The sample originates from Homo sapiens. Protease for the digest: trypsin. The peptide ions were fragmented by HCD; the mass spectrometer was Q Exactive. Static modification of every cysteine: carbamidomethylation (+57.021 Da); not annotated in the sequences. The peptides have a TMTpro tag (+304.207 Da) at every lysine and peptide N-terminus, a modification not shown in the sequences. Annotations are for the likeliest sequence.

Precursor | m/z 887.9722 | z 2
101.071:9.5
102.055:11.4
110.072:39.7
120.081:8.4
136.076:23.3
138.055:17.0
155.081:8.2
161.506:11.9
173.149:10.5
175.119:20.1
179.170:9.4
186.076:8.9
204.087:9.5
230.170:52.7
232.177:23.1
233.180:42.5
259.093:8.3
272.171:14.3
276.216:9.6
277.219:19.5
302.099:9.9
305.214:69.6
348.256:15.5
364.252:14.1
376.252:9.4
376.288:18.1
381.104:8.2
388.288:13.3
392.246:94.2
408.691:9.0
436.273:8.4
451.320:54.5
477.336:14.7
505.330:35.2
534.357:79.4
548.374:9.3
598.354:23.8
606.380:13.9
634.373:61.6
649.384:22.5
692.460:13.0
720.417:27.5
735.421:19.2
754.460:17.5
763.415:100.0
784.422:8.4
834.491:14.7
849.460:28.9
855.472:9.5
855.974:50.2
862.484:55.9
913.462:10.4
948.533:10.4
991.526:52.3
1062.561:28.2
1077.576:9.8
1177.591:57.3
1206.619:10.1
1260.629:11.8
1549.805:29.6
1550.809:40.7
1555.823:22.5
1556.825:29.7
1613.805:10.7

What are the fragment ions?
- y1 +K, 451.320
- y2 +M(+15.99), 598.354
- y4 +AD, 784.422
- y5 +E, 913.462
- b1 +S, 392.246
- b2 +I, 505.330
- b3 +E, 634.373
- b4 +E, 763.415
- b5 +V, 862.484
- b6 +E, 991.526
- b7 +A, 1062.561
- b8 +D, 1177.591
- y2-CH4SO, 534.357
- y3-CH4SO, 649.384
- y4-CH4SO, 720.417
- y5-CH4SO, 849.460
- y6-CH4SO, 948.533
- y7-CH4SO, 1077.576
- y8-CH4SO, 1206.619
- b9-CH4SO, 1260.629
- a1, 364.252
- a2, 477.336
- a3, 606.380
- a4, 735.421
- a5, 834.491
- parent-CH4SO++, 855.974
- imm. E, 102.055
- intact tag, 305.214

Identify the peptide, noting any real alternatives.
SIEEVEADM(+15.99)K
Estimated probability: 99%

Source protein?
Coiled-coil domain-containing protein 22 (CCDC22, O60826), residues 347 to 356.

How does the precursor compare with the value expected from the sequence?
The theoretical m/z is 887.9731, which gives an error of -1.0 ppm.

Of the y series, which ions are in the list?
y1, y2, y4 and y5.